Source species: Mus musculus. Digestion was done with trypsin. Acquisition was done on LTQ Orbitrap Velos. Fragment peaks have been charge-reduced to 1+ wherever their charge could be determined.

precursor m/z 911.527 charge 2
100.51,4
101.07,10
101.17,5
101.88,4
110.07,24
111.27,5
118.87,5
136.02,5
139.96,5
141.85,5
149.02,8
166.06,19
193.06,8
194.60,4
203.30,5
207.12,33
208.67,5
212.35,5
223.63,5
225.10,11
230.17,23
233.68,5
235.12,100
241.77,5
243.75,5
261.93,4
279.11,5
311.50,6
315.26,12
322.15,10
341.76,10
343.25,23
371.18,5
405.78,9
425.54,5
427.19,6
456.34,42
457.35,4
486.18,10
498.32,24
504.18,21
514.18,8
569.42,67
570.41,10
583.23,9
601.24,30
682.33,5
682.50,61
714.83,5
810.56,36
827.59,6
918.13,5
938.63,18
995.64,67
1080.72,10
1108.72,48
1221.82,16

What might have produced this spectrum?
(+229.16)-LLLLQQGLLPHSSC(+71.04) (very strong)

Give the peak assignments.
235.12 int(PH), 995.64 b7, 569.42 b3, 682.50 b4, 1108.72 b8, 456.34 b2, 810.56 b5, 207.12 int(PH-CO), 601.24 y5, 110.07 Imm-H, 230.17 tag ion, 343.25 b1, 504.18 y4, 938.63 b6, 315.26 a1, 225.10 int(HS), 1080.72 a8, 322.15 int(PHS), 486.18 y4-H2O, 101.07 Imm-Q, 193.06 y1

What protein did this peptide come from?
Tyrosine-protein kinase receptor TYRO3 (Tyro3, P55144), residues 867 to 880.